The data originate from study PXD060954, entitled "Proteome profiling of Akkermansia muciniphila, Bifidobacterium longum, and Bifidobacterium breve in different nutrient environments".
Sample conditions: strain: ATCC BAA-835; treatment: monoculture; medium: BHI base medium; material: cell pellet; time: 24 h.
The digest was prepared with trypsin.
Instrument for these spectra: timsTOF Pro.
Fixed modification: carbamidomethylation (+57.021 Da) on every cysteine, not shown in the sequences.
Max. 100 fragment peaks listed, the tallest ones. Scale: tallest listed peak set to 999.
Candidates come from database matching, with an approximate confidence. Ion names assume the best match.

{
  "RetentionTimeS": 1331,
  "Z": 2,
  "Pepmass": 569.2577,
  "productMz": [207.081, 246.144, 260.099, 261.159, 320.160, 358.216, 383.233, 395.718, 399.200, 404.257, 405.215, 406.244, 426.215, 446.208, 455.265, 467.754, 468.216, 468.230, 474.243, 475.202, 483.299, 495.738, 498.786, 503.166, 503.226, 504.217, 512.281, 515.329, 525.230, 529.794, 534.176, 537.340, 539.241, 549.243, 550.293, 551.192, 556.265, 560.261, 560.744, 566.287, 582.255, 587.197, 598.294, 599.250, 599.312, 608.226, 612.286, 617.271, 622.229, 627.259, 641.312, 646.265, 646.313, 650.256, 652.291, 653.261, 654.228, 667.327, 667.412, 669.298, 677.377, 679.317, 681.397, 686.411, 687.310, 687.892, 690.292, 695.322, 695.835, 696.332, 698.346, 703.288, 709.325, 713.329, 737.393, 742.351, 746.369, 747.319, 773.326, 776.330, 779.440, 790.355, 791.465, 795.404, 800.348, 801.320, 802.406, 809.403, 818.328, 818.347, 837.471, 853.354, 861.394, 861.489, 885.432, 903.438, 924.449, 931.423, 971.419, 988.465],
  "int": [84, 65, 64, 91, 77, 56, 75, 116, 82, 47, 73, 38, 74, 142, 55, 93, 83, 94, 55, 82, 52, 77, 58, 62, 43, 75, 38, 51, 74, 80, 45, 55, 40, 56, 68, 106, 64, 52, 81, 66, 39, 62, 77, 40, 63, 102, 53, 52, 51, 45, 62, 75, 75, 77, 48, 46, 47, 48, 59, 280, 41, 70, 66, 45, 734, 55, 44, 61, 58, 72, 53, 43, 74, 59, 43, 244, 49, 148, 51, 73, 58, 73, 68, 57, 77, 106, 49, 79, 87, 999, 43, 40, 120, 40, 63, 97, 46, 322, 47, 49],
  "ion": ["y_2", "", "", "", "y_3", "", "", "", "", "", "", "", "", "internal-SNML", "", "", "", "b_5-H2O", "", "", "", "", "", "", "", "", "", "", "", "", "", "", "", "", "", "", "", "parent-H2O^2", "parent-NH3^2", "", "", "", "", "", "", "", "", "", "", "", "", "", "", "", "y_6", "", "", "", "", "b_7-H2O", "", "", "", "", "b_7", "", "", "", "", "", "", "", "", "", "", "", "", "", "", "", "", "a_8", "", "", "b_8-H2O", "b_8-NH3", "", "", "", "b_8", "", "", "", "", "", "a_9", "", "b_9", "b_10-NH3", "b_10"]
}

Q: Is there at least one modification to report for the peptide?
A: No, there is none to report.

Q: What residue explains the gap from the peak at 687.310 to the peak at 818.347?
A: The gap amounts to 131.037; the matching residue is methionine (M) at residue mass 131.040.

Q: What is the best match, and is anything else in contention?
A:
* APVSMSNMLGM (strong)